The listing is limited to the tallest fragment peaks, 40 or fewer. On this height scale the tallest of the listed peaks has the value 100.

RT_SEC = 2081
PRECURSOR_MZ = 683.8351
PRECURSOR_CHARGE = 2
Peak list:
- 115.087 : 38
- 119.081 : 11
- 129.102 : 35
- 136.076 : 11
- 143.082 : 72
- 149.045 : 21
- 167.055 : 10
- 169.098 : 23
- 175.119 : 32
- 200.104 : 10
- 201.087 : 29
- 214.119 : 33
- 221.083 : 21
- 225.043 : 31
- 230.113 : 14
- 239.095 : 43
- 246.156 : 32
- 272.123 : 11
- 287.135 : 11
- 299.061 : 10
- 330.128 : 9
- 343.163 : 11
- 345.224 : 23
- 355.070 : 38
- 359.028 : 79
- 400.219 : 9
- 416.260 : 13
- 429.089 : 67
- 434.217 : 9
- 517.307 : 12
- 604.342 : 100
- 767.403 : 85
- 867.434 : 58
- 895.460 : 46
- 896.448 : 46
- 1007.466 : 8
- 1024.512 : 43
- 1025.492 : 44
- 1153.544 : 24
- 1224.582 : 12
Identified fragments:
175.119,y1
246.156,y2
345.224,y3
416.260,y4
517.307,y5
604.342,y6
767.403,y7
895.460,y8
1024.512,y9
1153.544,y10
1224.582,y11
143.082,b2
214.119,b3
343.163,b4
1007.466,y9-17
115.087,a2
201.087,int. AQ[Deamidated]
272.123,int. AAQ[Deamidated]
330.128,int. AQ[Deamidated]E
136.076,imm Y
Match: AAAQ[Deamidated]EQYSTAVAR
Confidence: tentative, 60%
Also possible: AAAQEQ[Deamidated]YSTAVAR (tentative, 40%)
The site of the modification is ambiguous.
Protein match: Inter-alpha-trypsin inhibitor heavy chain 4 (ITIH4, A0ABI7XZM6) | Location: 154-166 | Protein's organism: Felis catus

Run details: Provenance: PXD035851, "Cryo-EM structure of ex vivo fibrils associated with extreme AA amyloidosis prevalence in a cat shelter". Biological source: Felis catus. Experimental condition: strain: domestic short hair; material: kidney; health: AA amyloidosis with renal failure; setting: animal shelter. Digestion protease: trypsin. Acquired on Q Exactive with HCD.